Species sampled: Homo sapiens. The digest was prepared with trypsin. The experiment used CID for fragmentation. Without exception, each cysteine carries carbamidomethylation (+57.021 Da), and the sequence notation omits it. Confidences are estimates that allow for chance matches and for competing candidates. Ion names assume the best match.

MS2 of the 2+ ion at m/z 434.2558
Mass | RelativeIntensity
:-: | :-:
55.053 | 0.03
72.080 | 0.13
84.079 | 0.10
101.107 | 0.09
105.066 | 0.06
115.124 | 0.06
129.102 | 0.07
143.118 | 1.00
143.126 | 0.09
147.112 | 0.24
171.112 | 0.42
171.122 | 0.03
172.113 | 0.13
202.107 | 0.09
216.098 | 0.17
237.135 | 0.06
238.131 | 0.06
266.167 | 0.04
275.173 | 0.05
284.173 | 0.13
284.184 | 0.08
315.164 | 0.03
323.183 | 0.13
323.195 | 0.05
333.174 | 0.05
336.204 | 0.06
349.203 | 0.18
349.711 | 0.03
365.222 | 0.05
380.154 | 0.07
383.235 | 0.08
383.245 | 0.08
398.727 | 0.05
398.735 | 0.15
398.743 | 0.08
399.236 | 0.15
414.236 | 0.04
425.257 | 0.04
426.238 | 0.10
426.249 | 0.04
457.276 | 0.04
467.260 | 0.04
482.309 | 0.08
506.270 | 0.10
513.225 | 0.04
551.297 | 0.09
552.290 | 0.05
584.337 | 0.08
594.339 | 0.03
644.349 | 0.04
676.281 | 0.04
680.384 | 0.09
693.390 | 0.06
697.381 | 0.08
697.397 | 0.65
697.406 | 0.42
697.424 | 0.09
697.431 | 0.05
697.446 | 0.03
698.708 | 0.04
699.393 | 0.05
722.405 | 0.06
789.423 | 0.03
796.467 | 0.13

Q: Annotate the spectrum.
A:
147.11,y1 +K
284.17,y2 +H
383.25,y3 +V
482.31,y4 +V
697.40,y6 +SQ
349.20,y6 2+
796.47,y7 +V
398.74,y7 2+
171.11,b2 +AV
584.34,b6
129.10,y1-H2O
680.38,y6-NH3
467.26,b5-H2O
143.12,a2
425.26,precursor-H2O 2+
216.10,internal SQ
237.14,internal VH
315.16,internal VSQ
336.20,internal VVH
414.24,internal VSQV
72.08,V immonium
84.08,K-NH3 immonium
101.11,K immonium
172.11,b2 iso1
399.24,y7 2+ iso1

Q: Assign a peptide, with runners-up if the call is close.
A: AVSQVVHK
ID confidence: 99%

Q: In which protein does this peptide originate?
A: Alpha-1-antichymotrypsin (SERPINA3, P01011), residues 353 to 360.

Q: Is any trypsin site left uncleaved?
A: Zero missed sites.